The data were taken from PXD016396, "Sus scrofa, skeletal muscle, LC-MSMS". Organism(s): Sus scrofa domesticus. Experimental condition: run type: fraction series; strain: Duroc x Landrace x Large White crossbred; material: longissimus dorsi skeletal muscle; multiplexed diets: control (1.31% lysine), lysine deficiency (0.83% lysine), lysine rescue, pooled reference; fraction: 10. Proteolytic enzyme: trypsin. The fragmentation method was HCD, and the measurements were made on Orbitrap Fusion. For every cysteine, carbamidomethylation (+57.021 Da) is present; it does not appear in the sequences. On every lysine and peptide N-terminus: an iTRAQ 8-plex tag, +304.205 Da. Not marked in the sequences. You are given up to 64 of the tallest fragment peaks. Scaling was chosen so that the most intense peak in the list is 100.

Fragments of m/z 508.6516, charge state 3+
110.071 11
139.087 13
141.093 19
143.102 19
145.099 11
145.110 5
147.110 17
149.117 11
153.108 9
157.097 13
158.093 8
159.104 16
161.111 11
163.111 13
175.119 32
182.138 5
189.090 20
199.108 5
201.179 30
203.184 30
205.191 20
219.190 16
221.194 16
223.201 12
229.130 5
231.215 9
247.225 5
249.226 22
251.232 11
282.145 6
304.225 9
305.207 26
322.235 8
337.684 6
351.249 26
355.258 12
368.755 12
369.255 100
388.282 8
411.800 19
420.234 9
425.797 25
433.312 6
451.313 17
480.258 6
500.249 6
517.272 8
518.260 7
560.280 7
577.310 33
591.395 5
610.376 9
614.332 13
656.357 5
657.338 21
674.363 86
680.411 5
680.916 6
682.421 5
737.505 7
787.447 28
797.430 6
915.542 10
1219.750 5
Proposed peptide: KLPPSFAR (99%)
Elemental formula: C57[13C]14H118N18[15N]2O16 | Mass error: -7.6 ppm | Intensity explained: 28% | Bonds covered: 5 of 7 | Order not fixed by the main ion series: S5-A7
Fragment assignments:
110.071 11 ?
139.087 13 ?
141.093 19 ?
143.102 19 ?
145.099 11 ?
145.110 5 ?
147.110 17 ?
149.117 11 ?
153.108 9 ?
157.097 13 ?
158.093 8 y1-NH3
159.104 16 ?
161.111 11 ?
163.111 13 ?
175.119 32 y1
182.138 5 ?
189.090 20 ?
199.108 5 ?
201.179 30 ?
203.184 30 ?
205.191 20 ?
219.190 16 ?
221.194 16 ?
223.201 12 ?
229.130 5 y2-NH3
231.215 9 ?
247.225 5 ?
249.226 22 ?
251.232 11 ?
282.145 6 internal PPS
304.225 9 ?
305.207 26 ?
322.235 8 ?
337.684 6 y6++
351.249 26 ?
355.258 12 ?
368.755 12 ?
369.255 100 ?
388.282 8 ?
411.800 19 ?
420.234 9 ?
425.797 25 b2++
433.312 6 ?
451.313 17 ?
480.258 6 y4
500.249 6 internal PPSFA
517.272 8 ?
518.260 7 ?
560.280 7 y5-NH3
577.310 33 y5
591.395 5 ?
610.376 9 ?
614.332 13 ?
656.357 5 y6-H2O
657.338 21 y6-NH3
674.363 86 y6
680.411 5 ?
680.916 6 ?
682.421 5 ?
737.505 7 ?
787.447 28 y7
797.430 6 ?
915.542 10 ?
1219.750 5 ?